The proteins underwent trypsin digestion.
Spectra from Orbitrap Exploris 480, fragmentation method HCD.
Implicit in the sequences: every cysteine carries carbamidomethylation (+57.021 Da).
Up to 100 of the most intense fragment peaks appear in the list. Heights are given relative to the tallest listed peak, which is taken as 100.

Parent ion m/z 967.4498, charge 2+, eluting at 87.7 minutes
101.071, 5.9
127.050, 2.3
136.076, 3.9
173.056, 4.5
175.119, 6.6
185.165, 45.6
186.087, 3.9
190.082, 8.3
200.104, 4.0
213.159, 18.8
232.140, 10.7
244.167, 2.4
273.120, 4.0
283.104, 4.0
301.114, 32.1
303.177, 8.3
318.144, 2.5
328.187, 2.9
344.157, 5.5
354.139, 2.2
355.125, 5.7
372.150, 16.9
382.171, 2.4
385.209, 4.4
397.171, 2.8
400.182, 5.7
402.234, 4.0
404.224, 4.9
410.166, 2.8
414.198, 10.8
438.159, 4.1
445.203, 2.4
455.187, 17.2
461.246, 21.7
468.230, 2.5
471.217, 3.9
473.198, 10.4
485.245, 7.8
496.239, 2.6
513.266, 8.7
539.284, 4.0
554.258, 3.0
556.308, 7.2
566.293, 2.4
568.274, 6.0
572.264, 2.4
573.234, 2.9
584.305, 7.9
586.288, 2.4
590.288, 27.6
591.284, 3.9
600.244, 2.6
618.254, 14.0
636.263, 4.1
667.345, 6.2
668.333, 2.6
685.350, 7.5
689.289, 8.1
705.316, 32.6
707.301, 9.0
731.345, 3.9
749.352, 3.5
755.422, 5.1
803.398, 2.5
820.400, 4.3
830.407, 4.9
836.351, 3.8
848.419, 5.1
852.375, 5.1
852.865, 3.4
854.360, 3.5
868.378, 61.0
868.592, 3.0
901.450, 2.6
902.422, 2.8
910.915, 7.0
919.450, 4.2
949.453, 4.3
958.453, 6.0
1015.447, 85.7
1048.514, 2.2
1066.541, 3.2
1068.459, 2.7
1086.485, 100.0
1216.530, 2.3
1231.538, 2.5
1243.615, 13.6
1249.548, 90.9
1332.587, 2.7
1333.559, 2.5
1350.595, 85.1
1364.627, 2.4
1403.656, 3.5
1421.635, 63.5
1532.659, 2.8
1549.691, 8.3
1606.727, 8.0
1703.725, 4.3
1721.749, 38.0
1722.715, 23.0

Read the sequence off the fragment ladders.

The neutral mass calculated from the precursor m/z 967.4498 and charge 2+ is 1932.885 Da.

The y series goes from the C-terminus, and its starting value is water plus a proton (19.018):
y1 175.119: +156.101 = R
y2 232.140: +57.021 = G
y3 303.177: +71.037 = A
y4 404.224: +101.047 = T
y5 461.246: +57.022 = G
y6 590.288: +129.042 = E
y7 705.316: +115.028 = D
y8 868.378: +163.062 = Y
y9 1015.447: +147.069 = F
y10 1086.485: +71.038 = A
y11 1249.548: +163.063 = Y
y12 1350.595: +101.047 = T
y13 1421.635: +71.040 = A
y14 1549.691: +128.056 = Q
y15 1606.727: +57.036 = G
y16 1721.749: +115.022 = possibly D
MH+ minus the last y ion: 212.14 = a gap that may be L/I + V (this step gives no order)

With a proton (1.007) as the starting point, the b ladder from the N-terminus reads:
b2 213.159: +212.152 = a gap that may be L/I + V (this step gives no order)
b3 328.187: +115.028 = possibly D
b4 385.209: +57.022 = G
b5 513.266: +128.057 = Q
b6 584.305: +71.039 = A
b7 685.350: +101.045 = T
b8 848.419: +163.069 = Y
b9 919.450: +71.031 = A

Partial sequence: (212.152 Da)(115.028 Da)GQATYAFYDEGTAGR.

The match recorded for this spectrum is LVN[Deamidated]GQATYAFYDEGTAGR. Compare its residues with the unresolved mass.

Gap 212.152 -> LV (212.152)
Gap 115.028 -> N[Deamidated] (115.027)
The peptide's calculated mass is 1932.885 Da.

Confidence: 0.99
Interpreted peaks:
imm(Q) 101.07
imm(Y) 136.08
internal N[Deamidated]G 173.06
y1 175.12
a2 185.17
internal GQ 186.09
internal QA 200.10
b2 213.16
y2 232.14
internal N[Deamidated]GQ 301.11
y3 303.18
b3 328.19
internal N[Deamidated]GQA 372.15
b4 385.21
internal VN[Deamidated]GQ 400.18
y4 404.22
y5 461.25
b5-NH3 496.24
b5 513.27
a6 556.31
b6-H2O 566.29
b6 584.31
y6 590.29
b7-H2O 667.35
b7 685.35
y7 705.32
b8-H2O 830.41
b8 848.42
y16-H2O²⁺ 852.38
y16-NH3²⁺ 852.87
y8 868.38
b9-H2O 901.45
b9-NH3 902.42
y17²⁺ 910.92
b9 919.45
p-H2O²⁺ 958.45
y9 1015.45
b10-H2O 1048.51
y10 1086.49
y11-H2O 1231.54
y11 1249.55
y12-H2O 1332.59
y12-NH3 1333.56
y12 1350.60
y13 1421.64
y14-NH3 1532.66
y14 1549.69
y15 1606.73
y16-H2O 1703.73
y16 1721.75